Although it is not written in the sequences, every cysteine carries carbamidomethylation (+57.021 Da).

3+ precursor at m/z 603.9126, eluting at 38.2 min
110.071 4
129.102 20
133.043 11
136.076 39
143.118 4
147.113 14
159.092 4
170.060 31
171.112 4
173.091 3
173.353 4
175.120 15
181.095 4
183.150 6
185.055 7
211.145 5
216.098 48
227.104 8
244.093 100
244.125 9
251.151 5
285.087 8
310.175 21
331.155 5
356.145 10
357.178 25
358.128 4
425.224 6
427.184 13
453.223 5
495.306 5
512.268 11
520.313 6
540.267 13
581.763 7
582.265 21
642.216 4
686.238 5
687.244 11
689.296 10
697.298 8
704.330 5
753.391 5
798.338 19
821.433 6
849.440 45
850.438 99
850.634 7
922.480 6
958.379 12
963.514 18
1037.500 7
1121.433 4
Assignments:
imm C(cam): 133.043
imm Y: 136.076
y1: 175.120
y3: 453.223
y4: 582.265
b6: 689.296
y5: 697.298
y6: 798.338
y7: 958.379
y8: 1121.433
Candidates:
- VDKDCAYCTDEMFR, confident
Modified residues: only the fixed ones | Precursor error: -0.5 ppm | Matched intensity: 19% | Protein: Integrin beta-4 (ITGB4, P16144) | Neutral mass: 1808.716 Da | Order not fixed by the main ion series: V1-A6, M12-F13

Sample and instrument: Species: Homo sapiens. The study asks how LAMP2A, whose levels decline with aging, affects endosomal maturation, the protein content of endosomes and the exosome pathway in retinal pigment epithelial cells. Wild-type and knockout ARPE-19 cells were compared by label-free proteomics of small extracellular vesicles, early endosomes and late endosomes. Sample details: strain: ARPE-19; material: late endosomes; genotype: wild type. The digesting enzyme was trypsin. Recorded on Q Exactive HF.